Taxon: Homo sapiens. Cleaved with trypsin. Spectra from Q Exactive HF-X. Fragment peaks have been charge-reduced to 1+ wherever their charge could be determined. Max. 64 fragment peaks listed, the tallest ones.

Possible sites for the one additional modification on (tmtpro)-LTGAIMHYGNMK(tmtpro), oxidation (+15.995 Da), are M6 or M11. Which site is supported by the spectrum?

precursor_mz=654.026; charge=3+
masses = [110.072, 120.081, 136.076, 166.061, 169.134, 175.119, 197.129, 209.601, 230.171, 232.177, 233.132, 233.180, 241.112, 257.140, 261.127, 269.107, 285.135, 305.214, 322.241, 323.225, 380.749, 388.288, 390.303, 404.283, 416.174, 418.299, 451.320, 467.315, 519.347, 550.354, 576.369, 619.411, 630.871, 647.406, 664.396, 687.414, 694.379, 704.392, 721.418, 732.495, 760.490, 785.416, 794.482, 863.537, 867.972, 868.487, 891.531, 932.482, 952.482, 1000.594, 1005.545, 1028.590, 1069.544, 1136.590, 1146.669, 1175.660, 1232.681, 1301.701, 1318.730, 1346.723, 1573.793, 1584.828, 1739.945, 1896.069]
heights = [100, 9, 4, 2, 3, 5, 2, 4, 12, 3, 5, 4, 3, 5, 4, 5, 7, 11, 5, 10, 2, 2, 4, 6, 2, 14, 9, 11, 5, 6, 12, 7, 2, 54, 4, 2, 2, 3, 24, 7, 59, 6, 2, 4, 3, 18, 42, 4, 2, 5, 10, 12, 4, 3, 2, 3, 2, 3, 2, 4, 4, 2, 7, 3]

The ions b6 at 891.531, b7 at 1028.590 and y6 at 1069.544 fit M11 and not M6. The site of modification is M11; the peptide is (tmtpro)-LTGAIMHYGNM(ox)K(tmtpro).

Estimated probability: 99%
Ions assigned: imm H = 110.07 | b5 = 760.49 | b4 = 647.41 | b6 = 891.53 | y5-CH4SO = 868.49 | b1 = 418.30 | b3 = 576.37 | b7 = 1028.59 | intact tag = 305.21 | y6-CH4SO = 1005.55 | y1 = 451.32 | a4 = 619.41 | a5 = 732.50 | a7 = 1000.59 | b2 = 519.35 | MH internal = 269.11 | a1 = 390.30 | y6 = 1069.54 | imm Y = 136.08 | a6 = 863.54 | y5 = 932.48 | MH-CO internal = 241.11 | y7-CH4SO = 1136.59